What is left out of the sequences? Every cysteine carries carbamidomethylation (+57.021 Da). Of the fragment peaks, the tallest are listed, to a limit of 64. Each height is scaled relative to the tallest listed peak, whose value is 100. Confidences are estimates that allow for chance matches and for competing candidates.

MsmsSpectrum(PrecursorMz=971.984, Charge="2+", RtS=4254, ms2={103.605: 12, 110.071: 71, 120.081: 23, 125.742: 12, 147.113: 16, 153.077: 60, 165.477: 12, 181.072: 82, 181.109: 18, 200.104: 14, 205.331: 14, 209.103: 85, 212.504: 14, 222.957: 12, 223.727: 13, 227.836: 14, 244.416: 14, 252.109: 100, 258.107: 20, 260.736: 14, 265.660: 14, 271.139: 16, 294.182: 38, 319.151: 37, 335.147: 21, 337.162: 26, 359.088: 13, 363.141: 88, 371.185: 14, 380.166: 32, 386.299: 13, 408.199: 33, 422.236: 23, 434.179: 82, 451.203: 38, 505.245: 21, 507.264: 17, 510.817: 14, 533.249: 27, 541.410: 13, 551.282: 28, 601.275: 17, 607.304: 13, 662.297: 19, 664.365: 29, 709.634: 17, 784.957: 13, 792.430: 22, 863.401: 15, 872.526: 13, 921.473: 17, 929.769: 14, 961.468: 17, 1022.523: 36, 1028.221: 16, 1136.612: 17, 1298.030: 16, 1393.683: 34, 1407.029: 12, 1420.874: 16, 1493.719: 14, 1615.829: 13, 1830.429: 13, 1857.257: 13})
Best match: (+43.01)-HAQAVEELTEQLEQFK
Assignment confidence: high, 99%
Mods: carbamylation on the N-terminus | Formula: C84H131N23O30 | Theoretical neutral mass: 1941.9432 Da | Protein: Myosin-11 (MYH11, P35749) | Position in protein: 1201-1216 | Measured neutral mass: 1941.953 Da | Order taken from the database: E6-L8
Fragment annotation:
110.071 → imm(H)
120.081 → imm(F)
147.113 → y1
153.077 → a1
181.072 → b1
200.104 → int. AQ
252.109 → b2
258.107 → int. EQ
271.139 → int. AQA
294.182 → y2
363.141 → b3-NH3
380.166 → b3
422.236 → y3
434.179 → b4-NH3
451.203 → b4
533.249 → b5-NH3
551.282 → y4
662.297 → b6-NH3
664.365 → y5
792.430 → y6
921.473 → y7
1022.523 → y8
1393.683 → y11

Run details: Sample: Homo sapiens. Sample conditions: clinical group: histologically normal; time: adult; material: lung; extract: basic reversed-phase peptide fractionation; method: basic reversed-phase fractionation, LTQ Orbitrap Velos; fraction: 08. Peptides were produced with trypsin as the protease. Method used for fragmentation: HCD.